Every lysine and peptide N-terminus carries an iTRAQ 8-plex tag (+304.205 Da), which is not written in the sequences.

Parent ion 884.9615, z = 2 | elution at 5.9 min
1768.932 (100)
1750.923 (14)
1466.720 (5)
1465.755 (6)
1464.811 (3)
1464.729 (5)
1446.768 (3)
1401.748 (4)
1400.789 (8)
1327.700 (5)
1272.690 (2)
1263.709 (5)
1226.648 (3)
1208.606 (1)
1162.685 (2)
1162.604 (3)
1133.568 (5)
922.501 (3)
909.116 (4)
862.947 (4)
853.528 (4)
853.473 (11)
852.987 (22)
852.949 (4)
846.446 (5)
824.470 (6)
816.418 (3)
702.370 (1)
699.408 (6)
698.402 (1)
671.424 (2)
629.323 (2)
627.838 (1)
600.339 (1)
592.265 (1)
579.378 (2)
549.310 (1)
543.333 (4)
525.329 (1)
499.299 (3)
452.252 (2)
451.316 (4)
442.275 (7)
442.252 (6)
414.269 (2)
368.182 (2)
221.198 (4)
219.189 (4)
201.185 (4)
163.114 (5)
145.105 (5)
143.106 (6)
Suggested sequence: HTGVM[+15.9949]VGMGQK (0.90)
Mods: oxidation on M5 | Mass error: -28.3 ppm | Matched intensity: 23% | Bonds covered: 9 of 10 | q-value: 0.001 | Order not shown by the fragments: G7-M8
Peak annotations: 414.269 = a1, 442.275 = b1, 451.316 = y1, 579.378 = y2, 600.339 = b3, 699.408 = b4, 824.470 = y5, 846.446 = b5, 852.987 = precursor-CH4SO++, 1133.568 = b8, 1226.648 = y9, 1263.709 = y10-CH4SO, 1327.700 = y10

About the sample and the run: The sample material stems from Arachis hypogaea. Sample details: run type: fraction series; material: shell; extract: high-pH reversed-phase peptide fraction; itraq channels: mixed treatment conditions. Digestion was done with trypsin. Recorded on TripleTOF 5600.